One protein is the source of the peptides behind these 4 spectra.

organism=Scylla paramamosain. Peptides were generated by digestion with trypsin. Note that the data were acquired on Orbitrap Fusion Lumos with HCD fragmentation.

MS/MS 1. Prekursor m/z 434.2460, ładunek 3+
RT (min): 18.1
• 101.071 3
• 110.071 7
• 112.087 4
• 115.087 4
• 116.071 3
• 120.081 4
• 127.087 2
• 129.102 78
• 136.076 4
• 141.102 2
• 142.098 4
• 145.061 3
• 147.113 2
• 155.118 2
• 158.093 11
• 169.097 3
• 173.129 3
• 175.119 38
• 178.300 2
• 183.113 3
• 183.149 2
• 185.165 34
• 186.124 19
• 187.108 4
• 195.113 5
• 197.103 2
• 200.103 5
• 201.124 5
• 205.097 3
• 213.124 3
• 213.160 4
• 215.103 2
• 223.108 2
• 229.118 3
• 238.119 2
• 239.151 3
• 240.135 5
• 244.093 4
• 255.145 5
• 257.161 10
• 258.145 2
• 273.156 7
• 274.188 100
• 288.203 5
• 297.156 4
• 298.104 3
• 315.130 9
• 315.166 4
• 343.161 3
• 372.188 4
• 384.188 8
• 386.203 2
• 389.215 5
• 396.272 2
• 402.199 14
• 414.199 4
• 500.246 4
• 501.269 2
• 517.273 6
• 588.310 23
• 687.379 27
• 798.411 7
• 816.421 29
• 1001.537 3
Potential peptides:
* VLSGKEVAQDVR - 99%
What each peak is: 101.071 is immonium Q, 112.087 is immonium R-NH3, 145.061 is internal SG, 158.093 is y1-NH3, 173.129 is internal LS-CO, 175.119 is y1, 183.113 is internal LS-H2O, 185.165 is a2, 186.124 is internal GK, 187.108 is internal DV-CO, 195.113 is y3++, 200.103 is internal AQ, 201.124 is internal LS, 213.160 is b2, 215.103 is internal DV, 229.118 is internal EV, 240.135 is internal KE-H2O, 244.093 is internal QD, 255.145 is internal SGK-H2O, 257.161 is y2-NH3, 258.145 is internal KE, 273.156 is internal SGK, 274.188 is y2, 297.156 is internal GKE-H2O, 315.130 is internal AQD, 315.166 is internal GKE, 343.161 is internal QDV, 372.188 is y3-NH3, 389.215 is y3, 402.199 is internal SGKE, 414.199 is internal VAQD, 500.246 is y4-NH3, 501.269 is y9++, 517.273 is y4, 588.310 is y5, 687.379 is y6, 798.411 is y7-H2O, 816.421 is y7, 1001.537 is y9

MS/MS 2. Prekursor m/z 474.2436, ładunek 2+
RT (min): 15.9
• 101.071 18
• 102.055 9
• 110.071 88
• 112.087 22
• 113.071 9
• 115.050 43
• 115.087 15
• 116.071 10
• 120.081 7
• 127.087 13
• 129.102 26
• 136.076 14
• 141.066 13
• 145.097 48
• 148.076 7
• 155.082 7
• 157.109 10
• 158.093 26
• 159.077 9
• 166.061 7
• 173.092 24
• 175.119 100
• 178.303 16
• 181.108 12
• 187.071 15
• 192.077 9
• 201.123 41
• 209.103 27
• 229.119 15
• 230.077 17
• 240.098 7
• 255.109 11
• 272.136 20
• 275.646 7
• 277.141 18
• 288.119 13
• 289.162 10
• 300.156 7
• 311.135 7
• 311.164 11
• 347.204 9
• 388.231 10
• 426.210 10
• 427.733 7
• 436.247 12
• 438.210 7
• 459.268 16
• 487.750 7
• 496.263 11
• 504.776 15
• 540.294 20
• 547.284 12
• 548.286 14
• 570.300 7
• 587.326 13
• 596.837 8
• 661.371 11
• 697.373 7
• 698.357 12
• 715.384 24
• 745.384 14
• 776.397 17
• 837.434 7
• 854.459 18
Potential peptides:
* TADLAETAR - 98%
What each peak is: 102.055 is immonium E, 112.087 is immonium R-NH3, 145.097 is a2, 155.082 is b2-H2O, 157.109 is y1-H2O, 158.093 is y1-NH3, 173.092 is b2, 175.119 is y1, 288.119 is b3, 300.156 is internal ADL, 347.204 is y3, 547.284 is y5

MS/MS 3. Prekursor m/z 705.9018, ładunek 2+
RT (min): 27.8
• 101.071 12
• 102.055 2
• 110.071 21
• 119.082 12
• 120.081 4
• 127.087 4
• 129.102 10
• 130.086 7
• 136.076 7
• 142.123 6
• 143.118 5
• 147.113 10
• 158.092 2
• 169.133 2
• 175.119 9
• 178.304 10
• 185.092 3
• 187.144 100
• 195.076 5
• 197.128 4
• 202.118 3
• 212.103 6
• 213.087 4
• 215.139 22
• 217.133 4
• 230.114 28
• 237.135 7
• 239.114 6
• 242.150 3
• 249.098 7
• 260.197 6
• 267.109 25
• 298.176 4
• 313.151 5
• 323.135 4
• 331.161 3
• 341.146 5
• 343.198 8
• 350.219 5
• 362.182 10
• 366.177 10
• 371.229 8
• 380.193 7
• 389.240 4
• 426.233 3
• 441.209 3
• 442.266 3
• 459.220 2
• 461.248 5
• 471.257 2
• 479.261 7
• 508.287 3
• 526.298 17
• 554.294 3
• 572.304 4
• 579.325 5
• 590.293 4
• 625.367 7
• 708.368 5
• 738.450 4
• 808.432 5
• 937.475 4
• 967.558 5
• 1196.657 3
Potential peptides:
* TITQTQLVHEIK - 98%
What each peak is: 101.071 is immonium Q, 102.055 is immonium E, 110.071 is immonium H, 129.102 is y1-H2O, 130.086 is y1-NH3, 147.113 is y1, 187.144 is a2, 197.128 is b2-H2O, 202.118 is internal TQ-CO, 212.103 is internal TQ-H2O, 215.139 is b2, 230.114 is internal TQ, 237.135 is internal VH, 239.114 is internal HE-CO, 242.150 is internal QL, 249.098 is internal HE-H2O, 260.197 is y2, 267.109 is internal HE, 298.176 is b3-H2O, 313.151 is internal TQT-H2O, 331.161 is internal TQT, 343.198 is internal ITQ, 350.219 is internal LVH, 362.182 is internal HEI-H2O, 366.177 is internal VHE, 371.229 is y3-H2O, 380.193 is internal HEI, 389.240 is y3, 426.233 is b4-H2O, 442.266 is internal TQLV, 459.220 is internal TQTQ, 471.257 is internal QTQL, 479.261 is internal LVHE, 508.287 is y4-H2O, 526.298 is y4, 625.367 is y5, 738.450 is y6, 967.558 is y8, 1196.657 is y10

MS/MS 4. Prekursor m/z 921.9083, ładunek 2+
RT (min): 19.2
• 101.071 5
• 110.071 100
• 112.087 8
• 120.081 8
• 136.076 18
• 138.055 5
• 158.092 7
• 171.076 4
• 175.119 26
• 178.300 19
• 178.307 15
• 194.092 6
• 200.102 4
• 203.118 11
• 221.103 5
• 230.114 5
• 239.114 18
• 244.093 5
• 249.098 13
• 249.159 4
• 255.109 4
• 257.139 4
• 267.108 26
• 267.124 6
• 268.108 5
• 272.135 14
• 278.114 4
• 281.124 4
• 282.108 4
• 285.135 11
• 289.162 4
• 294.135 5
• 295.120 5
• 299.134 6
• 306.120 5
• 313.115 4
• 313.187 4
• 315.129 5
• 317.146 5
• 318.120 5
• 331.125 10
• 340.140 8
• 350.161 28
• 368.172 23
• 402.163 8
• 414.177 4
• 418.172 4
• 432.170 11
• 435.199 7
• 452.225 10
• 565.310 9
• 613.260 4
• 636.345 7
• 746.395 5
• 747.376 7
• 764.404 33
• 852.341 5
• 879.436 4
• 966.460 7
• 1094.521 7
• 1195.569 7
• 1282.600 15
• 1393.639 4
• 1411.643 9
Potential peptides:
* M[Oxidation]FHESTQSDQALYNR - 99%
What each peak is: 101.071 is immonium Q, 110.071 is immonium H, 112.087 is immonium R-NH3, 120.081 is immonium F, 136.076 is immonium Y, 158.092 is y1-NH3, 175.119 is y1, 200.102 is internal QA, 230.114 is internal TQ, 239.114 is internal HE-CO, 244.093 is internal DQ, 249.098 is internal HE-H2O, 257.139 is internal FH-CO, 267.108 is internal HE, 272.135 is y2-NH3, 278.114 is internal YN, 285.135 is internal FH, 289.162 is y2, 299.134 is internal STQ-H2O, 313.115 is internal QSD-H2O, 313.187 is internal QAL, 315.129 is internal DQA, 317.146 is internal STQ, 331.125 is internal QSD, 368.172 is b3-CH4SO, 402.163 is internal SDQA, 414.177 is internal FHE, 432.170 is b3, 435.199 is y3-NH3, 452.225 is y3, 565.310 is y4, 636.345 is y5, 747.376 is y6-NH3, 764.404 is y6, 879.436 is y7, 966.460 is y8, 1094.521 is y9, 1195.569 is y10, 1282.600 is y11, 1393.639 is y12-H2O, 1411.643 is y12

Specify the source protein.
C-1-tetrahydrofolate synthase, cytoplasmic (O3P69_012202, A0AAW0TC43).

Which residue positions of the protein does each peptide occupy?
VLSGKEVAQDVR (84-95), TITQTQLVHEIK (153-164), TADLAETAR (277-285), MFHESTQSDQALYNR (542-556).

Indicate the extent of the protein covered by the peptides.
The coverage comes to 48 of 1026 residues, or 5%.